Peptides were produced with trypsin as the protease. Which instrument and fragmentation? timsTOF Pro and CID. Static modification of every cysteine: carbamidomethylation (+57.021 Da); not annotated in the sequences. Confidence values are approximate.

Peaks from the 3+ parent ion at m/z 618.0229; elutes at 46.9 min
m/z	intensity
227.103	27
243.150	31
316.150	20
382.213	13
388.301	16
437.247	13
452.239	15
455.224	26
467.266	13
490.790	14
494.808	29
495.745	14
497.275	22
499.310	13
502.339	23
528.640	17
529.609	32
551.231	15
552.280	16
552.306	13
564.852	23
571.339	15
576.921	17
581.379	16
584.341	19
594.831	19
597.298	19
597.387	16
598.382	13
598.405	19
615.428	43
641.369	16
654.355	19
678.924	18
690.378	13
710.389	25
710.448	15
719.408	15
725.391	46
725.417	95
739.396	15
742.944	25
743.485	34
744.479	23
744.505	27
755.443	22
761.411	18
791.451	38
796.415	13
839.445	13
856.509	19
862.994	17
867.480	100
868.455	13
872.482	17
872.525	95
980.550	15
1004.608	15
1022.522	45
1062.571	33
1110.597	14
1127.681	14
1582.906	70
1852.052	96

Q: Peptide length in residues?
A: It contains 17 residues.

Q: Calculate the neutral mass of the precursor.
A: Evaluating 3 × (m/z − 1.00728) gives 1851.047 Da.

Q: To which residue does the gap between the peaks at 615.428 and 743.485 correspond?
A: With a residue mass of 128.059, glutamine (Q) matches the gap of 128.057.

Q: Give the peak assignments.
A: 388.30 -> y3 +KLK, 502.34 -> y4 +N, 615.43 -> y5 +L, 743.49 -> y6 +Q, 872.53 -> y7 +E, 1127.68 -> y10 +AAI, 791.45 -> y14(2+), 497.28 -> b5, 725.39 -> b7 +ID, 796.42 -> b8 +A, 980.55 -> b10 +AI, 598.41 -> y5-NH3

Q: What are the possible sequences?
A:
1. AAKPEIDAAIEQLNKLK [99%]

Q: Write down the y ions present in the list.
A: y3, y4, y5, y6, y7, y10 and y14.